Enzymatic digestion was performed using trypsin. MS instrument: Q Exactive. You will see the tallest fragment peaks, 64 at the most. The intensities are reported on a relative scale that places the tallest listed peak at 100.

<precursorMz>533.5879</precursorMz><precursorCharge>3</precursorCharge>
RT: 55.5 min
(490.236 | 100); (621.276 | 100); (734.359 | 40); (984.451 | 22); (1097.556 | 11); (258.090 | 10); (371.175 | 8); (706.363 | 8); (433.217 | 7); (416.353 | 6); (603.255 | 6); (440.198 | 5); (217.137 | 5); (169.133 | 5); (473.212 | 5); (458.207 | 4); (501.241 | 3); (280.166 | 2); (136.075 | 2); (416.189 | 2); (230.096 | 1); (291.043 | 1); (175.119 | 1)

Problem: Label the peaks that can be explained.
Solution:
- y1 +R, 175.119
- y4 +GSN, 433.217
- y5 +G, 490.236
- y6 +M, 621.276
- y7 +L, 734.359
- y9 +SY, 984.451
- y4-NH3, 416.189
- y5-NH3, 473.212
- a2, 217.137
- int(PC[Carbamidomethyl]-CO), 230.096
- int(PC[Carbamidomethyl]), 258.090
- int(PC[Carbamidomethyl]L), 371.175
- int(PC[Carbamidomethyl]LS), 458.207
- Imm-Y, 136.075

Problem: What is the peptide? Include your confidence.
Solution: LMPC[Carbamidomethyl]LSYLMGGSNR [high]

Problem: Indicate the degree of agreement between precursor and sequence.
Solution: m/z (calc) = 533.5878; error = +0.2 ppm.

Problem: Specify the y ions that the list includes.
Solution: y1, y4, y5, y6, y7 and y9.

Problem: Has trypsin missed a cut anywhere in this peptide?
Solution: None were missed.